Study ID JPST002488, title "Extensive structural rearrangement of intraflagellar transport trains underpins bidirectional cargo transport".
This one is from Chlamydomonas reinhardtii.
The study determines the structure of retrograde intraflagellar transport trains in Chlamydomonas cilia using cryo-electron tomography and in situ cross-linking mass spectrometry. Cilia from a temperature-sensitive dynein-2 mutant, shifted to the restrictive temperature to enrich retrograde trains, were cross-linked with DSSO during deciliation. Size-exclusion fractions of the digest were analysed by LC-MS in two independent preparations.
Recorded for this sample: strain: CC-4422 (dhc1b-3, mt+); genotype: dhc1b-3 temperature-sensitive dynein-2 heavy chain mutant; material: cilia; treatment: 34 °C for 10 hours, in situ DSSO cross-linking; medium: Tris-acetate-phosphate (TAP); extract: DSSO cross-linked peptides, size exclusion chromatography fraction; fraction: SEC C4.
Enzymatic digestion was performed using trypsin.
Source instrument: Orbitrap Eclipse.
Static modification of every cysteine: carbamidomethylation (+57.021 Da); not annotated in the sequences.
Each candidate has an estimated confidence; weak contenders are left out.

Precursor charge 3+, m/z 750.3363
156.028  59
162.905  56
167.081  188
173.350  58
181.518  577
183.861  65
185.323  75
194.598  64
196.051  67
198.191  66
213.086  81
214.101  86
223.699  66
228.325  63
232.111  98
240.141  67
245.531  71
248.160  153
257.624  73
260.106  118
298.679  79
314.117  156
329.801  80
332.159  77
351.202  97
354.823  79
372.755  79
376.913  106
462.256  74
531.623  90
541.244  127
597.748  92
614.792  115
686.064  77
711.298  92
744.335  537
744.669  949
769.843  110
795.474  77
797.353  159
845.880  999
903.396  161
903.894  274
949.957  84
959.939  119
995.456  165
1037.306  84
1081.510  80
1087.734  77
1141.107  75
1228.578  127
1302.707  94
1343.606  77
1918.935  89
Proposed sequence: QMALDPSYDFENMREAFGK
ID confidence: 0.99
Calculated monoisotopic mass: 2247.9929 Da
Mass error: -2.6 ppm
Intensity explained: 56%
Bonds covered: 9 of 18
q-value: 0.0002
Residues the ladder does not order: Q1-M2, S7-Y8, E11-A16, F17-K19
Fragment assignments: DP internal (213.086) | a2 (232.111) | b2 (260.106) | b3-NH3 (314.117) | y3 (351.202) | b5-H2O (541.244) | y10++ (614.792) | parent-H2O+++ (744.335) | parent-NH3+++ (744.669) | y13++ (797.353) | y14++ (845.880) | y15++ (903.396) | y15++ isotope (903.894) | y16++ (959.939) | y17++ (995.456) | y9 (1081.510) | y10 (1228.578) | y11 (1343.606)